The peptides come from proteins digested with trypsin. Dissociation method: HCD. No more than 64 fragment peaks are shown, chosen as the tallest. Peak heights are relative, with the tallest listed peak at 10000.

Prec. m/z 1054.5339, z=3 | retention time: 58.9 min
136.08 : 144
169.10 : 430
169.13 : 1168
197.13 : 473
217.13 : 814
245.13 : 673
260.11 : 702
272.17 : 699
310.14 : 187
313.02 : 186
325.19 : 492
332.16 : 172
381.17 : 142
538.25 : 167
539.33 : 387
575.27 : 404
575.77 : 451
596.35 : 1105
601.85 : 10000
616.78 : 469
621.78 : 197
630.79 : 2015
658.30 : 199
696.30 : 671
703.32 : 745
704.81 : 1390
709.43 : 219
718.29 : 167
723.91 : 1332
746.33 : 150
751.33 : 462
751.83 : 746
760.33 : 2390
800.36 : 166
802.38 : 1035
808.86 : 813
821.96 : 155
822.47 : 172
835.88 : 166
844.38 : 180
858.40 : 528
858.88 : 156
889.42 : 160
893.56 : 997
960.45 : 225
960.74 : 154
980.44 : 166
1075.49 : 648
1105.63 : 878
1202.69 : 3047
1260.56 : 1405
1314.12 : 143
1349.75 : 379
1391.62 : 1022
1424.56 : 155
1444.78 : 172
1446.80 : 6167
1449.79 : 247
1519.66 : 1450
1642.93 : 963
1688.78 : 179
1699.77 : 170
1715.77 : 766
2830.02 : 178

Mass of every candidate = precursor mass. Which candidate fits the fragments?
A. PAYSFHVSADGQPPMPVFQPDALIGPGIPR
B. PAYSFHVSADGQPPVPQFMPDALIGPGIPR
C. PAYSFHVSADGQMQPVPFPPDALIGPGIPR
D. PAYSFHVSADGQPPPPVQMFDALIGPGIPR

C, PAYSFHVSADGQMQPVPFPPDALIGPGIPR. b and y ions matched to peaks: 16 for A, 16 for B, 31 for C and 15 for D.

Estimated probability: 99%
Fragment ions: imm Y (136.08), b(2) (169.10), internal-PV-CO (169.13), internal-PV (197.13), internal-PF-CO (217.13), internal-PF (245.13), internal-QM (260.11), y(2) (272.17), internal-PPD (310.14), internal-QPV (325.19), b(3) (332.16), internal-PPDA (381.17), b(10)++ (538.25), y(5) (539.33), y(6) (596.35), y(12)++ (601.85), b(12)-H2O++ (621.78), b(12)++ (630.79), b(13)++ (696.30), b(6) (703.32), y(7) (709.43), y(14)++ (723.91), b(14)-H2O++ (751.33), b(14)-NH3++ (751.83), b(14)++ (760.33), b(15)-NH3++ (800.36), b(7) (802.38), b(15)++ (808.86), y(16)++ (821.96), b(16)++ (858.40), b(8) (889.42), y(9) (893.56), b(9) (960.45), b(18)++ (980.44), b(10) (1075.49), y(11) (1105.63), y(12) (1202.69), b(12) (1260.56), y(13) (1349.75), b(13) (1391.62), y(14) (1446.80), b(14) (1519.66), y(16) (1642.93), b(16) (1715.77)